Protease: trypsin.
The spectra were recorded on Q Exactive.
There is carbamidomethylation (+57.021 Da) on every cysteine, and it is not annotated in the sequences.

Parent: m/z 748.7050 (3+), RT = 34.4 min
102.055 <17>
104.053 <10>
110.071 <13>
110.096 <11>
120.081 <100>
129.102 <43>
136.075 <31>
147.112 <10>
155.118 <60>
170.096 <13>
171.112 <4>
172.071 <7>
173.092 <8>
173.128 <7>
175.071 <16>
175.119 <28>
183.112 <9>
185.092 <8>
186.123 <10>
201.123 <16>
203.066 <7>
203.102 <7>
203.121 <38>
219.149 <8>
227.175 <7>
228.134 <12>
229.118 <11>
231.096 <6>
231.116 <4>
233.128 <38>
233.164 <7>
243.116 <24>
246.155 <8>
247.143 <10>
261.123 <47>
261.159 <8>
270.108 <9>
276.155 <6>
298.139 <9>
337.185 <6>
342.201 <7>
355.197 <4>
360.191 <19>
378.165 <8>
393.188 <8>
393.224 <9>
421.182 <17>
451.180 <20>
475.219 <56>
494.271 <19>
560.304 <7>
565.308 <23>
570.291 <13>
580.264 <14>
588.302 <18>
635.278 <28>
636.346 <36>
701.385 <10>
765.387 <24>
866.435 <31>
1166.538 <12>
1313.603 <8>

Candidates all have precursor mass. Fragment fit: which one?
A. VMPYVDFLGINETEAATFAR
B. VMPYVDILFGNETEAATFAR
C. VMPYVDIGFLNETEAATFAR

Option B, VMPYVDILFGNETEAATFAR. b and y ions matched: 9 for A, 11 for B and 9 for C.

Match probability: 99%
Peak annotations: 120.081 imm. F; 475.219 internal PYVD; 203.121 a(2); 636.346 y(6); 136.075 imm. Y; 866.435 y(8); 175.119 y(1); 765.387 y(7); 565.308 y(5); 360.191 internal PYV; 494.271 y(4); 588.302 internal PYVDI; 102.055 imm. E; 1166.538 y(11); 701.385 internal PYVDIL; 104.053 imm. M; 393.224 y(3); 1313.603 y(12); 378.165 internal YVD; 246.155 y(2); 342.201 internal DIL; 231.116 b(2)